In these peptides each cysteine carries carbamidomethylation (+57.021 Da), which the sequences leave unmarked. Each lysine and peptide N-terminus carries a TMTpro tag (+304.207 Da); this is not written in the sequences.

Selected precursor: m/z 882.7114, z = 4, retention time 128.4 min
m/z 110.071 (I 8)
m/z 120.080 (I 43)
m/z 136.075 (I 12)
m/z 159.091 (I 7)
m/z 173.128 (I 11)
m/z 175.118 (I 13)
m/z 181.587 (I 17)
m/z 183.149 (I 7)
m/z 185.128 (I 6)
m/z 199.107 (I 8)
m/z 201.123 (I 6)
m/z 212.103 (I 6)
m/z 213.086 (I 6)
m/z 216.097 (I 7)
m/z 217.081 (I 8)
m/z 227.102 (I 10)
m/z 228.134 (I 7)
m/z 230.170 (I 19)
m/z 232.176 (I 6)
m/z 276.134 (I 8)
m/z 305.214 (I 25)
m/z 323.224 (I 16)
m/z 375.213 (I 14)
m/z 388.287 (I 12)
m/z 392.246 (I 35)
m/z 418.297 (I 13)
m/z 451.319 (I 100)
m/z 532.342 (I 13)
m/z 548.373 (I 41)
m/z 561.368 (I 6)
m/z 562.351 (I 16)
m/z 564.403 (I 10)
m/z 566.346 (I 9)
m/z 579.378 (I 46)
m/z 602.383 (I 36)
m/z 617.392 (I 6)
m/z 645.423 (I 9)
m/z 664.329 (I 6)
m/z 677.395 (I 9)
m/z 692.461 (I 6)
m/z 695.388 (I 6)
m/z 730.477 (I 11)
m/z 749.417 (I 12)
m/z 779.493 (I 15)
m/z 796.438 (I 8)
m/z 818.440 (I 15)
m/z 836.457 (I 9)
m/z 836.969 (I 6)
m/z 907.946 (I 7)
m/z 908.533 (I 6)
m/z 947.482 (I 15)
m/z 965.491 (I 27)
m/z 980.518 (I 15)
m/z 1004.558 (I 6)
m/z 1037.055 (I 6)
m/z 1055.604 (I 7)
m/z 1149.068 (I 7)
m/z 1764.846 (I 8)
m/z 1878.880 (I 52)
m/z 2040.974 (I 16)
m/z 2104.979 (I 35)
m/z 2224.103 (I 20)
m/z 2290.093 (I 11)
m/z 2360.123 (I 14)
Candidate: unknown
Neutral mass: 3526.816 Da

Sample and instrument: The sample was taken from Mus musculus. The sample: material: chondrocytes; extract: total protein (unenriched); fraction: 08. Enzyme used for proteolysis: trypsin. MS instrument: Orbitrap Fusion Lumos.